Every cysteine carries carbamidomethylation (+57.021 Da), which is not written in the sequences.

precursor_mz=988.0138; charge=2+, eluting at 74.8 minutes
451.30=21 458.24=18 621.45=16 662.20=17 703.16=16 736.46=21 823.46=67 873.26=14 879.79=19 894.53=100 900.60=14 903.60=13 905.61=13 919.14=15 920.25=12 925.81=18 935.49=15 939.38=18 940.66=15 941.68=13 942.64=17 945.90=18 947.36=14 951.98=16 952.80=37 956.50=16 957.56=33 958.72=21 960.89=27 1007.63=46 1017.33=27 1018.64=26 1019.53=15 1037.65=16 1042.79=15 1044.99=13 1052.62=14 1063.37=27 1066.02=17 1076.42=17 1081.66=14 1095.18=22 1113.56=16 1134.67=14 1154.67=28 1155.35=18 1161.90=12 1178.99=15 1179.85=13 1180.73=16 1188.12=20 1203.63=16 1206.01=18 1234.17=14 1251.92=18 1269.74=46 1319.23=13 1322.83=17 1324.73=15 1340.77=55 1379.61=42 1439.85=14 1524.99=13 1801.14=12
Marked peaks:
- 451.30: y3
- 621.45: y5
- 736.46: y6
- 823.46: y7
- 894.53: y8
- 1007.63: y9
- 1081.66: b10
- 1134.67: b11-H2O
- 1154.67: y10
- 1269.74: y11
- 1340.77: y12
- 1439.85: y13
Best candidate: LYSATVADFLASDAVIYR
P(correct): 99%
Elemental formula: C91H139N21O28 | Share of listed intensity explained: 32% | Backbone bonds with an ion: 10 of 17 | Neutral mass: 1974.013 Da | Stretches of unproven order: L1-T5, A14-V15, I16-R18

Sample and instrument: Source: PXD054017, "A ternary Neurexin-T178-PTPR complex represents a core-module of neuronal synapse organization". Species in the dataset: Mus musculus and Rattus norvegicus. Experimental condition: material: brain membrane fraction; treatment: affinity purification with anti-RTN4R; method: Orbitrap Elite, CID top10. Proteins were subjected to digestion with trypsin. The fragment scans are low resolution (about ±0.5 m/z).